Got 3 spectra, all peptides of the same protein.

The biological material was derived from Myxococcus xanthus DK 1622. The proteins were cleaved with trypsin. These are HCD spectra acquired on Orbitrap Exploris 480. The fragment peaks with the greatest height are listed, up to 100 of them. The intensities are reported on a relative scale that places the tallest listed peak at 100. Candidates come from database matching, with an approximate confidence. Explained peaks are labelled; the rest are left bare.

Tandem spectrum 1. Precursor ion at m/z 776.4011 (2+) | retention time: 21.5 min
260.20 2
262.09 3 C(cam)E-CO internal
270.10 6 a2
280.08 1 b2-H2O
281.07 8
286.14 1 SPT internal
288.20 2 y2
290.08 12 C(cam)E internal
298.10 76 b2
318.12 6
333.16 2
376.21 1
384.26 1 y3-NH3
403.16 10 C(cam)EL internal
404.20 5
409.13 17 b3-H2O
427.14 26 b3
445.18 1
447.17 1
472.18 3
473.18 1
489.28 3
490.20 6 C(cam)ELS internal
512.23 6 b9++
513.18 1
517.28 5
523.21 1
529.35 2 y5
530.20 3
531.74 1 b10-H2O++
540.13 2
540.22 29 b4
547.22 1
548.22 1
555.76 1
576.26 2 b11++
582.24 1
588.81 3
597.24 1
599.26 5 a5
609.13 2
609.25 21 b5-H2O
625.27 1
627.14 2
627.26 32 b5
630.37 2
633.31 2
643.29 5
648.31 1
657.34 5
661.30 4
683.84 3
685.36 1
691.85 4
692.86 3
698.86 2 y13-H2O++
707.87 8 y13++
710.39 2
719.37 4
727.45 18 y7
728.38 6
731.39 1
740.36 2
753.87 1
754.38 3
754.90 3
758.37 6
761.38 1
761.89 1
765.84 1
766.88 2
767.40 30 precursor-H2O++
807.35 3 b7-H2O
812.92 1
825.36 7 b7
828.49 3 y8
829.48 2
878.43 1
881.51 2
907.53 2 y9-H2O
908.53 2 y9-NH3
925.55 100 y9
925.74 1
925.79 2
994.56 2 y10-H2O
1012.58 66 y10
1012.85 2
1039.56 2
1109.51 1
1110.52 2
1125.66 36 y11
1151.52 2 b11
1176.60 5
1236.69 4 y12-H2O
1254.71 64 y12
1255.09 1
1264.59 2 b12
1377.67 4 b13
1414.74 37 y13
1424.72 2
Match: HC(cam)ELSPTPTGALLR (99%)

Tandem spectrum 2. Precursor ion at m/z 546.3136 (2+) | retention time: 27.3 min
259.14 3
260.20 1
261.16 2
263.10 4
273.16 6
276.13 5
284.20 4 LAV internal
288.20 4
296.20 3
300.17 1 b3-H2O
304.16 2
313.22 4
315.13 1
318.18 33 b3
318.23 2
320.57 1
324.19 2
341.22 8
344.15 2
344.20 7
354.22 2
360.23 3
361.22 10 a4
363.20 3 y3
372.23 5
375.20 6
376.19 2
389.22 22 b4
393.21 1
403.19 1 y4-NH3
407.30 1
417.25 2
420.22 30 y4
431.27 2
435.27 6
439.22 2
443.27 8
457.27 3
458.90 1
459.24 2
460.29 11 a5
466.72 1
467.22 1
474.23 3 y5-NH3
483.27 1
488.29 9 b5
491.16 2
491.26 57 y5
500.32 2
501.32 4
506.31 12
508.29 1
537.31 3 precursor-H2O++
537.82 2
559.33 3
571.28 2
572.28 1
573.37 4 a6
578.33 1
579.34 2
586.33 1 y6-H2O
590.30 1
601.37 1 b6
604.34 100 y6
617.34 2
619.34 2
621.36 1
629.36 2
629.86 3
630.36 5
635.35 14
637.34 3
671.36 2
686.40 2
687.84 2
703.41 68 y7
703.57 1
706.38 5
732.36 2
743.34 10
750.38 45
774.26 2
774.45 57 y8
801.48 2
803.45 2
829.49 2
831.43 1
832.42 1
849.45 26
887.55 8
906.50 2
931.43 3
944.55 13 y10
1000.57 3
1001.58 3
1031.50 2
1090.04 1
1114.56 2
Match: FGLAVIAGSTR (99%)
Further peaks fit a co-eluting peptide: RVEADGDWSLFDPK/3 at m/z 545.60, with b5 571.28, y5 619.34, y6 706.38, b7 743.34

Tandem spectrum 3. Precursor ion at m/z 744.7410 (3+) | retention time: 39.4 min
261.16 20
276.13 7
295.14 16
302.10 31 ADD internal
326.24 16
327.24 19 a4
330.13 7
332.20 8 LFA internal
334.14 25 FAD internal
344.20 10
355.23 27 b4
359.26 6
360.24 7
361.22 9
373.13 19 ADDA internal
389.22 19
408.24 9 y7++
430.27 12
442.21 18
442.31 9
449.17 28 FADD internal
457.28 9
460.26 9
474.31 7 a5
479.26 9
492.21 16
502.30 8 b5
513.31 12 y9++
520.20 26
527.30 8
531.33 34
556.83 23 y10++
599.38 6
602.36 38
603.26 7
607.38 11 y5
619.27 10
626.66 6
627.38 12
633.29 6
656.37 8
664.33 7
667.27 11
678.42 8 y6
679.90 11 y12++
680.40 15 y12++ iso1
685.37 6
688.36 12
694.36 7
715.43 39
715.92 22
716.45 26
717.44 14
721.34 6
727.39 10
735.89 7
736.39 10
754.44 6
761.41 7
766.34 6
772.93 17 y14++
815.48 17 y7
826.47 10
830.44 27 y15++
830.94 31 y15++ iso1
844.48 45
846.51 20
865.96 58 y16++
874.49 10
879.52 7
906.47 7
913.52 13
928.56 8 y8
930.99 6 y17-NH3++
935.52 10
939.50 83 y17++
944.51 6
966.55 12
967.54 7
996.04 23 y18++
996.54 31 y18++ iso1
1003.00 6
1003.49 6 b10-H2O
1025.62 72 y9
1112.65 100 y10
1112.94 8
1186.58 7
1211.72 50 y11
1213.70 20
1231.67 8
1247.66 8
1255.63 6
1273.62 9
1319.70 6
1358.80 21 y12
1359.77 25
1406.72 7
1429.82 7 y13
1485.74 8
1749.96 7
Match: GAILFADDAFVSPLHATFLVK (99%)
Further peaks fit a co-eluting peptide: VLIVDDVASSGDTLELATALAR/3 at m/z 743.74, with b3 326.24, y4 430.27, y5 531.33, y6 602.36, b7 754.44

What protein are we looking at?
FHA domain protein (MXAN_3203, Q1D7G9).

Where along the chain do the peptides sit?
FGLAVIAGSTR (177-187), GAILFADDAFVSPLHATFLVK (205-225), HCELSPTPTGALLR (336-349).

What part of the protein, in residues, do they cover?
Sequence coverage: 46/388 residues, 12%.